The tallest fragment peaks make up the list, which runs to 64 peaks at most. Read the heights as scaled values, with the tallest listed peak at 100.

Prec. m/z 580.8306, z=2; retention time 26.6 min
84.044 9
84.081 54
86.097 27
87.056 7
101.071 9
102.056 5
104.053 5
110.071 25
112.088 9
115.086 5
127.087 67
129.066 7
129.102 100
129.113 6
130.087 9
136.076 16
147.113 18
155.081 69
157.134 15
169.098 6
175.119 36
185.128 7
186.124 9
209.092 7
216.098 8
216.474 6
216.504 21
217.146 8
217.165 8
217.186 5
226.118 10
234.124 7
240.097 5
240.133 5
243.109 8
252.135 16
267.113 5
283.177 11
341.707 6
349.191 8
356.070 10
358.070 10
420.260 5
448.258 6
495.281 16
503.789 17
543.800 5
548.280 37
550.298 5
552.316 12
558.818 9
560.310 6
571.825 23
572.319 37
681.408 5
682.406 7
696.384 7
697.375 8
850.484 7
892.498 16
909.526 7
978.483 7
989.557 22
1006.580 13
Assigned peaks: 175.119 [y1] | 909.526 [y8] | 1006.580 [y9] | 503.789 [y9++] | 552.316 [y10++] | 155.081 [b2] | 252.135 [b3] | 349.191 [b4] | 448.258 [b5] | 696.384 [y6-NH3] | 892.498 [y8-NH3] | 989.557 [y9-NH3] | 495.281 [y9-NH3++] | 543.800 [y10-NH3++] | 234.124 [b3-H2O] | 127.087 [a2] | 420.260 [a5] | 571.825 [prec-H2O++] | 572.319 [prec-NH3++] | 112.088 [imm. R-NH3] | 129.113 [imm. R]
Leading candidate: GPPPVPRPTSR
Estimated probability: 99%
Alternatives: -
Mods: none
Share of listed intensity explained: 42%
Backbone bonds with an ion: 6 of 10
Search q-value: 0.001
Species: Mus musculus
Precursor neutral mass: 1159.647 Da
Stretches of unproven order: P6-S10

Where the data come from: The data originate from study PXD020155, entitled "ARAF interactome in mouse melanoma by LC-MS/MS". The sample derives from Mus musculus. The sample: strain: NRAS-mutated mouse melanoma cells; material: cultured melanoma cells; medium: HAM F-12 with 10% fetal bovine serum; extract: anti-ARAF immunoprecipitation, on-bead tryptic digest. Peptides were generated by digestion with trypsin. MS instrument: Q Exactive HF-X | fragmentation: HCD.